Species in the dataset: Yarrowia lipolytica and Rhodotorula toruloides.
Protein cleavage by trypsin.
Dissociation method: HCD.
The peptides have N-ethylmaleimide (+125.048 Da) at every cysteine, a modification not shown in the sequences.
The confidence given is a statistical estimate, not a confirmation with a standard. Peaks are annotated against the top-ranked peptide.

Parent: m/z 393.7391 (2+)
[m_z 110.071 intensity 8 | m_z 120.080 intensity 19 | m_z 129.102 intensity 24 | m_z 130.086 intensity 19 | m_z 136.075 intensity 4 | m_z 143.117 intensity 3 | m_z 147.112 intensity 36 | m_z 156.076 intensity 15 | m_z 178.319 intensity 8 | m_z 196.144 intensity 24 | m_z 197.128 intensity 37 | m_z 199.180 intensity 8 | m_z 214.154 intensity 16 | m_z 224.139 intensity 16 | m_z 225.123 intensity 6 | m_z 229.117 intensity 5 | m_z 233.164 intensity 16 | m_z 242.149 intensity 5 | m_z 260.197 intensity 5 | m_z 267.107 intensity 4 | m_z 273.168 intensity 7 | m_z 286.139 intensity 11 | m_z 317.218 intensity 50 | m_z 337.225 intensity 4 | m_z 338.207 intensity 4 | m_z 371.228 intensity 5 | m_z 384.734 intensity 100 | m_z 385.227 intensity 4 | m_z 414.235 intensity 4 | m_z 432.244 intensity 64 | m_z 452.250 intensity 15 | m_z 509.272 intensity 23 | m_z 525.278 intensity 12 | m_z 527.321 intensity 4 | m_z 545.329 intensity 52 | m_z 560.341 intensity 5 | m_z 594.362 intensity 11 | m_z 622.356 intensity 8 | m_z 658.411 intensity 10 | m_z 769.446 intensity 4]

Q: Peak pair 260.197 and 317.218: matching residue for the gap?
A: A gap of 57.021 fits glycine (G), residue mass 57.021.

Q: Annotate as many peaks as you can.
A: y1 +K 147.112; y2 +L 260.197; y3 +G 317.218; y4 +D 432.244; y5 +I 545.329; y5++ 273.168; y6 +L 658.411; b2 +QL 242.149; y1-H2O 129.102; y1-NH3 130.086; y4-H2O 414.235; y5-H2O 527.321; b2-H2O 224.139; b2-NH3 225.123; b3-H2O 337.225; b3-NH3 338.207; b4-H2O 452.250; b5-H2O 509.272; b6-H2O 622.356; a2 214.154; precursor-H2O++ 384.734; precursor-NH3++ 385.227; internal ID 229.117; internal IDG 286.139

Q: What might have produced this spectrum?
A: {"QLIDGLK": "very strong, 99%"}